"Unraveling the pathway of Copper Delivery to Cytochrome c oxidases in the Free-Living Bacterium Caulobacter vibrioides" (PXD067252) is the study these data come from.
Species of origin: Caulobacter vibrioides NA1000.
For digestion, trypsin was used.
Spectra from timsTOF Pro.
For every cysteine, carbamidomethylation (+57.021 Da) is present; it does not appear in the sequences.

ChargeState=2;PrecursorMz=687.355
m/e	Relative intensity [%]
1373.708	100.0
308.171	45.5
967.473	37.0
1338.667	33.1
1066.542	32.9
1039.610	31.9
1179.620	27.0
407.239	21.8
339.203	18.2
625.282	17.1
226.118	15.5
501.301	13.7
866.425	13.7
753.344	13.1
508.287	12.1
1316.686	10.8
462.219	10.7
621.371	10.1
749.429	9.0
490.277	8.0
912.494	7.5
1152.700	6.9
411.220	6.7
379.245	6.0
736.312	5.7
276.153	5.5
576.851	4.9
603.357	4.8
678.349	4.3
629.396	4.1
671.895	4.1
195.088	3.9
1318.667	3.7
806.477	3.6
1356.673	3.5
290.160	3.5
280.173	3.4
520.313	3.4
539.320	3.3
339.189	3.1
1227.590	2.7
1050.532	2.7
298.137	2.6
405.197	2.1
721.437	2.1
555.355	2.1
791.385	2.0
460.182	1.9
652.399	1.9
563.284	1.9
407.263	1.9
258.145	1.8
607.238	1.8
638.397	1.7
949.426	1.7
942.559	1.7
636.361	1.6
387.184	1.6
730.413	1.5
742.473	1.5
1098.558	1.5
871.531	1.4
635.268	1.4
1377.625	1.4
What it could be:
* GHLVTLQYGEEK: 99%
Mods: none | Chemical formula: C61H96N16O20 | Calculated monoisotopic mass: 1372.6987 Da | Intensity explained: 69% | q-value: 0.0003 | Protein: Large ribosomal subunit protein bL25 (rplY, B8GZU9) | Organism: Caulobacter vibrioides | Precursor neutral mass: 1372.695 Da | Peptide ends: one end was not made by the enzyme
Annotation:
p	1373.708
b3	308.171
y8	967.473
y9	1066.542
y10	1179.620
b4	407.239
y5	625.282
y7	866.425
y6	753.344
b5	508.287
y11	1316.686
y4	462.219
b6	621.371
b7	749.429
b5-18	490.277
b8	912.494
a4	379.245
y6-17	736.312
y2	276.153
b6-18	603.357
p-18^2+	678.349
b2	195.088
b3-18	290.160
a3	280.173
b11	1227.590
y3	405.197
a7	721.437
y2-18	258.145
y3-18	387.184
b10	1098.558